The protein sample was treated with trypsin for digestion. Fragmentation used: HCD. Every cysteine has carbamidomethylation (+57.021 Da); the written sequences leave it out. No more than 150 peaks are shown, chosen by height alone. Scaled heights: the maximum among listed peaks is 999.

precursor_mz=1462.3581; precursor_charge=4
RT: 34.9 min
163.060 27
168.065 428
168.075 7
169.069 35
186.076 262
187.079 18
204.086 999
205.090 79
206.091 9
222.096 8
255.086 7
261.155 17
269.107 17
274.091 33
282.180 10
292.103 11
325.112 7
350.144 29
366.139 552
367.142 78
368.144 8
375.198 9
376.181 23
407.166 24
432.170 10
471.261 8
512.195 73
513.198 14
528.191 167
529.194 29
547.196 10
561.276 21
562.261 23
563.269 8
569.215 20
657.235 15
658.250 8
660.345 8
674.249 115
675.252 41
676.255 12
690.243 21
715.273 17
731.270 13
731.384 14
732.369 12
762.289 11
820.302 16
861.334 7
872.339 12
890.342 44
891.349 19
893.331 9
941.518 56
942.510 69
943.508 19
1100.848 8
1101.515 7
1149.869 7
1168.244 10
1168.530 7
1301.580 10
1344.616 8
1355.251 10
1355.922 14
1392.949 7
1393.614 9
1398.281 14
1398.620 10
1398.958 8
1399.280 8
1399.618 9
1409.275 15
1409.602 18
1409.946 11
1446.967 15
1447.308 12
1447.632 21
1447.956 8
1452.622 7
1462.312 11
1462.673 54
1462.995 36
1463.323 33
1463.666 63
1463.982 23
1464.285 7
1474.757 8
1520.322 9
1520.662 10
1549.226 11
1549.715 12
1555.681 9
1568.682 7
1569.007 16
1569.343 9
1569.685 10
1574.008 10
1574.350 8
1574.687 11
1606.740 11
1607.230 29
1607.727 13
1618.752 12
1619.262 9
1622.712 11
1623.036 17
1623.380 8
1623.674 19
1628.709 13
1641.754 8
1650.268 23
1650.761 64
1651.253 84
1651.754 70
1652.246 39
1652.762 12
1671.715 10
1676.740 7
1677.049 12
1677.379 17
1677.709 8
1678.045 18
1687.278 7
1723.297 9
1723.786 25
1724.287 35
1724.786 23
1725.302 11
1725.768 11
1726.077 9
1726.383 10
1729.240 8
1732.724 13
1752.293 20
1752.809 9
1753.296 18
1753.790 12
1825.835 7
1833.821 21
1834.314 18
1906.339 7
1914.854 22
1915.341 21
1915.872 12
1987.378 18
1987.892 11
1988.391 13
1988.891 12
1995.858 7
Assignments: none
Top hit: unidentified